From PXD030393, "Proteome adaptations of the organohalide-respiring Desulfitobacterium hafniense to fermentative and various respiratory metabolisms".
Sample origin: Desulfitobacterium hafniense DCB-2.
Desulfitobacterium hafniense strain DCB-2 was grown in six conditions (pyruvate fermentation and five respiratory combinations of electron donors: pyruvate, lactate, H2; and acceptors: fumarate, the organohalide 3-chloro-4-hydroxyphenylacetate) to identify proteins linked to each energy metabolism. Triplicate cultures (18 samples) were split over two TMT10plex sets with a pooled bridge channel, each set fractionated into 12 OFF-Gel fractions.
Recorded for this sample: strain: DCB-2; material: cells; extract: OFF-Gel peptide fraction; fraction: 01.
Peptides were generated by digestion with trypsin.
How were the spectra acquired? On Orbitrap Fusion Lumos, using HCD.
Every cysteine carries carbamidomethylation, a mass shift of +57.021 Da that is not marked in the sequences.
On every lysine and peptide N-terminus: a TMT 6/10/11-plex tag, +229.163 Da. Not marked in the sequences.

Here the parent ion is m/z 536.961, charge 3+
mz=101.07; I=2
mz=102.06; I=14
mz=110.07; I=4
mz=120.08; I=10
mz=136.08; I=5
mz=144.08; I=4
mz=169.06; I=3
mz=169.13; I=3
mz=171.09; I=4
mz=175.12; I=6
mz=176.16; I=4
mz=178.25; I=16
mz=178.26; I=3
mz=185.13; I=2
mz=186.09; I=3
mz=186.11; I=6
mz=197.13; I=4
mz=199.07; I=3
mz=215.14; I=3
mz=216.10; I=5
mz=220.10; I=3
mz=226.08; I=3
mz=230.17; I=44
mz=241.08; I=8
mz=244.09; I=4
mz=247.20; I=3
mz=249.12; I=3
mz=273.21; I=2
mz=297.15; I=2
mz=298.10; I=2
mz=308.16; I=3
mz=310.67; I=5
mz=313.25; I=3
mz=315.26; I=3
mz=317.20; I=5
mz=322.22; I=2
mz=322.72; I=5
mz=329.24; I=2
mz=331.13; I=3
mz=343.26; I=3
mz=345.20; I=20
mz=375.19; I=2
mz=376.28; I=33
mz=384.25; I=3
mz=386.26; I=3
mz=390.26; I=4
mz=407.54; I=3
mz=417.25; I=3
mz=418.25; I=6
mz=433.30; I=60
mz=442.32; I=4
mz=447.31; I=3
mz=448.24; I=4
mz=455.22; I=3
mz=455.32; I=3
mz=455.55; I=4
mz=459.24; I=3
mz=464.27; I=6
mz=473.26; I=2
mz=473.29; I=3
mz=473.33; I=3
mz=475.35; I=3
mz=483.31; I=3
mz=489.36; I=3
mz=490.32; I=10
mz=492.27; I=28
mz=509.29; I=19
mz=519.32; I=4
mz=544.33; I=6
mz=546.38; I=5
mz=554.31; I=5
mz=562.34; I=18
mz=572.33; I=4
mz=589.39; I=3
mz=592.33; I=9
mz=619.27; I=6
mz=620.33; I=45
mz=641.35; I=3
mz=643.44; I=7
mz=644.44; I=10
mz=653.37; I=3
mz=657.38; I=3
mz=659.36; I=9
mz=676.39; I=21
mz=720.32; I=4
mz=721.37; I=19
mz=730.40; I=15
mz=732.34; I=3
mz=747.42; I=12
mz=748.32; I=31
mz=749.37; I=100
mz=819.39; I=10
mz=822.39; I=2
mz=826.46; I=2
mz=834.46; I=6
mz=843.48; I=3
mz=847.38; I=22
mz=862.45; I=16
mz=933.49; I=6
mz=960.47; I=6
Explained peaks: {"101.07": "immonium Q", "102.06": "immonium E", "120.08": "immonium F", "185.13": "internal LA", "186.09": "internal AN", "216.10": "internal NE-CO", "226.08": "internal NE-H2O", "230.17": "intact tag", "244.09": "internal NE", "317.20": "a1", "345.20": "b1", "376.28": "y1", "433.30": "y2", "464.27": "a2", "492.27": "b2", "544.33": "y3-H2O", "562.34": "y3", "592.33": "a3", "620.33": "b3", "659.36": "y4-NH3", "676.39": "y4", "721.37": "a4", "730.40": "y5-NH3", "732.34": "b4-NH3", "747.42": "y5", "749.37": "b4", "834.46": "a5", "843.48": "y6-NH3", "862.45": "b5", "933.49": "b6"}
Putative peptide: DFQELANEGK (near certain)
PTMs: only the fixed ones | Elemental formula: C65[13C]8H115N15[15N]2O23 | Calculated mass: 1607.8561 Da | Matched intensity: 61% | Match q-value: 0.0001 | Precursor neutral mass: 1607.861 Da